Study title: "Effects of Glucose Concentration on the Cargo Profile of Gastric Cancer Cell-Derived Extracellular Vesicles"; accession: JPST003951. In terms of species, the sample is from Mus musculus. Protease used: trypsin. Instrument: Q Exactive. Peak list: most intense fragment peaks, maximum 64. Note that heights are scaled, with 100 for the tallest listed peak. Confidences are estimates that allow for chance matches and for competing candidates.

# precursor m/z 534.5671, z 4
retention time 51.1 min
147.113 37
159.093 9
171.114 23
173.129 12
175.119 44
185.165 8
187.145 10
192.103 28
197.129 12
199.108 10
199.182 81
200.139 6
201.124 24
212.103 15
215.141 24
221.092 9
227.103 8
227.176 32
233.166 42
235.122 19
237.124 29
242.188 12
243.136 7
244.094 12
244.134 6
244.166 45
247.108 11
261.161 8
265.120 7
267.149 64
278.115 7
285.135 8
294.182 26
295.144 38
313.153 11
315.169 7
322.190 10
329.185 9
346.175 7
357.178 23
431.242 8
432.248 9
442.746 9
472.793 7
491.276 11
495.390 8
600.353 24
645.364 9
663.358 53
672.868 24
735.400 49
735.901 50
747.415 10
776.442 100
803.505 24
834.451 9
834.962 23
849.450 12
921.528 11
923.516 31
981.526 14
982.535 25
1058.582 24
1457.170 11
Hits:
1. LLLKPTPNTVHYILTHFK, probability 99%
Modified residues: none | Theoretical neutral mass: 2134.2303 Da | Taxon: Mus musculus | Neutral mass: 2134.239 Da | Order not shown by the fragments: L3-K4, P5-T6, P7-V10, Y12-T15
Fragment annotation: y1 = 147.11; a2 = 199.18; b2 = 227.18; y2 = 294.18; internal TPN = 313.15; internal NTV = 315.17; y3 = 431.24; y12 2+ = 735.40; y12 2+ isotope = 735.90; y14 2+ = 834.45; y7 = 921.53; y8 = 1058.58